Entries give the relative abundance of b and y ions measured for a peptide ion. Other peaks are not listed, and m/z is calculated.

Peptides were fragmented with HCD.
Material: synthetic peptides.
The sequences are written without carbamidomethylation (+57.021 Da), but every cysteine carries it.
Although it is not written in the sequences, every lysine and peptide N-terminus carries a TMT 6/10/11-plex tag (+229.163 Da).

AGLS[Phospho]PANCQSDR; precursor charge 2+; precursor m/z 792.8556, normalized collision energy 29
175.12	43	y1
290.15	3	y2
301.21	21	b1
358.23	15	b2
377.18	5	y3
471.31	21	b3
505.24	2	y4
638.31	8	b4
665.27	5	y5
735.36	61	b5
779.31	8	y6
806.40	5	b6
850.35	2	y7
920.44	3	b7
947.40	100	y8
1114.40	3	y9
1410.59	4	b11

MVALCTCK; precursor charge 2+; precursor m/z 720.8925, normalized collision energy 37
361.21	100	b1
376.28	69	y1
460.28	73	b2
531.32	85	b3
536.31	33	y2
637.35	33	y3
644.40	41	b4
797.38	54	y4
804.43	23	b5
905.48	8	b6
910.47	38	y5
981.51	54	y6
1065.51	11	b7
1080.57	34	y7

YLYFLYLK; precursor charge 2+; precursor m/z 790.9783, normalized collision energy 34
376.28	75	y1
393.23	100	b1
489.36	53	y2
506.32	92	b2
652.42	70	y3
669.38	76	b3
765.51	50	y4
816.45	76	b4
912.58	54	y5
929.53	69	b5
1075.64	55	y6
1092.60	45	b6
1188.72	38	y7
1205.68	20	b7

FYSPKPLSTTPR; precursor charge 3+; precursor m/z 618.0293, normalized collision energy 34
541.33	100	b5(2+)
613.38	50	y9(2+)
656.89	25	y10(2+)
738.42	25	y11(2+)
771.44	25	y7
790.96	50	b10(2+)

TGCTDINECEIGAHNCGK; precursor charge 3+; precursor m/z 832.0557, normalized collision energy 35
331.22	19	b1
376.28	47	y1
422.72	51	y5(2+)
433.30	30	y2
458.24	11	y6(2+)
486.75	21	y7(2+)
543.29	9	y8(2+)
548.27	13	b3
593.33	52	y3
649.32	17	b4
707.37	95	y4
764.34	100	b5
844.43	45	y5
877.43	50	b6
894.40	7	b14(2+)
915.47	13	y6
972.49	54	y7
991.47	35	b7
1085.57	17	y8
1120.51	35	b8
1214.61	10	y9
1280.54	15	b9
1409.59	37	b10
1522.67	9	b11
1579.69	10	b12
1650.73	15	b13

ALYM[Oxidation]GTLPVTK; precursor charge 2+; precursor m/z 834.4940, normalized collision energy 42
301.21	100	b1
376.28	41	y1
414.29	75	b2
444.29	2	y6(2+)
477.32	44	y2
576.39	6	y3
577.35	36	b3
673.44	79	y4
724.39	3	b4
781.41	2	b5
786.53	14	y5
882.46	3	b6
944.60	7	y7
995.54	2	b7